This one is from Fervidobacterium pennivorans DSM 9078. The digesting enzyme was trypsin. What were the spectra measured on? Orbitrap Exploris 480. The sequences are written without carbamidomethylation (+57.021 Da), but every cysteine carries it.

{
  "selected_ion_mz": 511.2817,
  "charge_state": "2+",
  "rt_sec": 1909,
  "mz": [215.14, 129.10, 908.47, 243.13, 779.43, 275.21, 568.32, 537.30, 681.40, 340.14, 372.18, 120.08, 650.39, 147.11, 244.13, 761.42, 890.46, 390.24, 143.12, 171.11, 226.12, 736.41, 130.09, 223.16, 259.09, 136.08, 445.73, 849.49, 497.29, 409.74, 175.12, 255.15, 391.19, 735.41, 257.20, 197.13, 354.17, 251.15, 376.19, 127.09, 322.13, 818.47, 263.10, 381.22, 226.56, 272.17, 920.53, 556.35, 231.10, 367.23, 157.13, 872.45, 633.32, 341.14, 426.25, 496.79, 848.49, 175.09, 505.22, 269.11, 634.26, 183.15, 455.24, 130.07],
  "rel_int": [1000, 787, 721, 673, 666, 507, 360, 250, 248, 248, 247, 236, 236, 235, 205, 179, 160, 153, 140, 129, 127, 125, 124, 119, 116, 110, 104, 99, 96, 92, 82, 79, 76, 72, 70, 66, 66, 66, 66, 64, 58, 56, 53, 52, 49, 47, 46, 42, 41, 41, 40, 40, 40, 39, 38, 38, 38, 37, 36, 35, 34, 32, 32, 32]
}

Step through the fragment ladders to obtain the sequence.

The precursor sits at m/z 511.2817 with charge 2+, so the neutral mass is 1020.549 Da.

y ions, from the C-terminus, starting at water plus a proton (19.018):
y1 147.11: +128.09 = K
y2 275.21: +128.10 = K
y3 390.24: +115.03 = D
y4 537.30: +147.06 = F
y5 650.39: +113.09 = L/I
y6 779.43: +129.04 = E
y7 908.47: +129.04 = E
MH+ minus the last y ion: 113.09 = L/I

The b series goes from the N-terminus, and its starting value is a proton (1.007):
b2 243.13: +242.12 = tentatively E + L/I, or K + N, order unknown
b3 372.18: +129.05 = E

Peptide match IEELFDKK; calc. mass 1020.549 Da. The steps do not tell L from I, so the letters chosen there are not shown by the ladders.

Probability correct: 99%
Interpreted peaks:
120.08 → imm(F)
129.10 → y1-H2O
130.09 → y1-NH3
147.11 → y1
215.14 → a2
231.10 → internal-EE-CO
243.13 → b2
244.13 → internal-DK
257.20 → y2-H2O
259.09 → internal-EE
263.10 → internal-FD
275.21 → y2
354.17 → b3-H2O
372.18 → b3
376.19 → internal-LFD
381.22 → y6-H2O^2
390.24 → y3
445.73 → y7-H2O^2
537.30 → y4
650.39 → y5
761.42 → y6-H2O
779.43 → y6
890.46 → y7-H2O
908.47 → y7